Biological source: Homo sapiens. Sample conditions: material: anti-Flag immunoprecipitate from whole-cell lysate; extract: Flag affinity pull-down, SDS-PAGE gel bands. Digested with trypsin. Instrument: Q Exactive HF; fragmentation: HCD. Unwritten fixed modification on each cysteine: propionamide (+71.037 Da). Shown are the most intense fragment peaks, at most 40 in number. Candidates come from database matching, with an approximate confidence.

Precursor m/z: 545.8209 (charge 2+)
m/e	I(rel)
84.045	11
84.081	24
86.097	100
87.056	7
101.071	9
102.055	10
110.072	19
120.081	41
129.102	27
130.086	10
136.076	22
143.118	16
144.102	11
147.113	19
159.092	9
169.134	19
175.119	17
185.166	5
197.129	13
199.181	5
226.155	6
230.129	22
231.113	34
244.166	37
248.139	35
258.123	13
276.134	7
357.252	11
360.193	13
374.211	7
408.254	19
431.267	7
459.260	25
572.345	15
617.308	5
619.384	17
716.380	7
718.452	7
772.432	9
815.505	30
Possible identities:
1. QFPVYVLPK | 99%
Monoisotopic mass: 1089.6223 Da
Precursor error: +4.6 ppm
Bond coverage: 6 of 8
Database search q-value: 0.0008
Protein: Little elongation complex subunit 2 (ICE2, Q659A1)
Observed mass: 1089.627 Da
Fragment ions: {"84.045": "imm(Q-NH3)", "84.081": "imm(K-NH3)", "86.097": "imm(L/I)", "101.071": "a1", "120.081": "imm(F)", "129.102": "y1-H2O", "130.086": "y1-NH3", "136.076": "imm(Y)", "147.113": "y1", "169.134": "int PV-CO", "197.129": "int PV", "226.155": "y2-H2O", "244.166": "y2", "248.139": "a2", "258.123": "b2-H2O", "276.134": "b2", "357.252": "y3", "360.193": "int PVY", "408.254": "y7²⁺", "459.260": "int PVYV", "572.345": "int PVYVL", "617.308": "b5-H2O", "619.384": "y5", "716.380": "b6-H2O", "718.452": "y6", "815.505": "y7"}